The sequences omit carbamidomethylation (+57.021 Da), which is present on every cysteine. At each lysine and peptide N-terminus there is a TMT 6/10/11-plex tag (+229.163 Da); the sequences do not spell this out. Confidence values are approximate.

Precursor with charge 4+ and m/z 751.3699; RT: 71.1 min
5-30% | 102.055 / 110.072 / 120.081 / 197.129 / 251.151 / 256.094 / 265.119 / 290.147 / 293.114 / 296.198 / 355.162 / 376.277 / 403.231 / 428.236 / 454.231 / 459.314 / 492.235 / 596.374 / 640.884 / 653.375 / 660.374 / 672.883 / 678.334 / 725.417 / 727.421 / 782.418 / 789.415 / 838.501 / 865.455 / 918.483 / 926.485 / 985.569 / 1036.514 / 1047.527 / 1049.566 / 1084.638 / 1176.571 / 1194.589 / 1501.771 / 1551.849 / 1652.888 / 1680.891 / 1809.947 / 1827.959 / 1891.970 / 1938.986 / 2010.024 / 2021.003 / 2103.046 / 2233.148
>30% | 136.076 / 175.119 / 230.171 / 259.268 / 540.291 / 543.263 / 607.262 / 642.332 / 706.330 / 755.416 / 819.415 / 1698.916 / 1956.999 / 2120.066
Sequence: M(ox)DDVIYEEFKGTGNM(ox)ELHLDR, 99%
Mods: oxidation on M1 and oxidation on M15 | Molecular formula: C124[13C]8H206N30[15N]2O43S2 | Precursor mass error: -2.1 ppm | Matched intensity: 72% | Bond coverage: 12 of 20 | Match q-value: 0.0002 | Source protein: Transcription termination factor Rho (rho, Q03222) | Location: 326-346
Assigned peaks:
102.06 imm. E
110.07 imm. H
120.08 imm. F
136.08 imm. Y
175.12 y(1)
230.17 tag ion
290.15 y(2)
403.23 y(3)
428.24 b(2)-64
492.24 b(2)
540.29 y(4)
543.26 b(3)-64
607.26 b(3)
642.33 b(4)-64
653.38 y(5)
678.33 a(4)
706.33 b(4)
755.42 b(5)-64
782.42 y(6)
819.42 b(5)
865.46 y(7)-64
918.48 b(6)-64
1036.51 y(9)-64
1047.53 b(7)-64
1176.57 b(8)-64
1194.59 y(11)-64
1551.85 y(12)-64
1680.89 b(10)-64
1698.92 y(13)-64
1827.96 y(14)-64
1891.97 y(14)
1957.00 y(15)-64
2010.02 b(14)-64
2021.00 y(15)
2120.07 y(16)-64
2233.15 y(17)-64

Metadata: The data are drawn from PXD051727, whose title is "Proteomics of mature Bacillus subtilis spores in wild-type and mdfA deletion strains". This one is from Bacillus subtilis PY79. Sample conditions: strain: PY79; material: mature spores; extract: high pH reversed-phase peptide fraction; fraction: 2. Proteolysis was carried out with trypsin. Data acquired on Orbitrap Fusion.